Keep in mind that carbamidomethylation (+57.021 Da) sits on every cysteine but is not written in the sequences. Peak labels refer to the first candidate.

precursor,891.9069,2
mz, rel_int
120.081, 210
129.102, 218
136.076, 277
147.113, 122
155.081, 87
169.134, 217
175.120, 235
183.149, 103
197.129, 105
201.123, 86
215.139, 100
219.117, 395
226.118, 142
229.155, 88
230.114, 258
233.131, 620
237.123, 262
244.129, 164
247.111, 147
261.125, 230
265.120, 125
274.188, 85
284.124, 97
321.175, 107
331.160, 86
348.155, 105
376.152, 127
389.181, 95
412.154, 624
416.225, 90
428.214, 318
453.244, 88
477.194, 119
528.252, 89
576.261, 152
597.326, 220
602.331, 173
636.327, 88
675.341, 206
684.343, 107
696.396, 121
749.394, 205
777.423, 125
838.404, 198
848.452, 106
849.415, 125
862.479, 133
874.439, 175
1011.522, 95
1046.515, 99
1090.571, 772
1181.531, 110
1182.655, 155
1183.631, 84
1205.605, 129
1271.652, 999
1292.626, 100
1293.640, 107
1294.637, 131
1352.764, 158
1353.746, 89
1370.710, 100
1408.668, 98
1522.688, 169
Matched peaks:
y1 +R 175.120
y2 +V 274.188
y5 +AQE 602.331
y6 +F 749.394
y7 +L 862.479
y9 +PM 1090.571
y10 +D 1205.605
y11 +S 1292.626
y13 +DD 1522.688
b2 +M[+15.9949]I 261.125
b3 +D 376.152
b2-CH4SO 197.129
a2 233.131
a3 348.155
internal-AQEV 428.214
imm(F) 120.081
y11 M+1 1293.640
y11 M+2 1294.637
First choice: M[+15.9949]IDDSDPMLFAQEVR
Probability: 0.99
Chemical formula: C75H119N19O27S2
Theoretical neutral mass: 1781.7964 Da
Intensity explained: 34%
Protein: PDZ GRASP-type domain-containing protein (SEUCBS140593_009834, A0ABP0CY52)
Residues: 56-70
Neutral mass: 1781.799 Da
Likely co-fragmented peptide: TYM[+15.9949]VPYTDVVYLSSK, 2+, precursor 891.44. Ions: y1 147.113, b2 265.120, y3 321.175, b3 412.154, y5 597.326, y6 696.396, y11 1271.652

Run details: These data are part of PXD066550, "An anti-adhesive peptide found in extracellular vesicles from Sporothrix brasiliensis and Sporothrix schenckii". Sample organism: Sporothrix sp. Protein digestion was performed with trypsin. These are HCD spectra acquired on Orbitrap Exploris 480.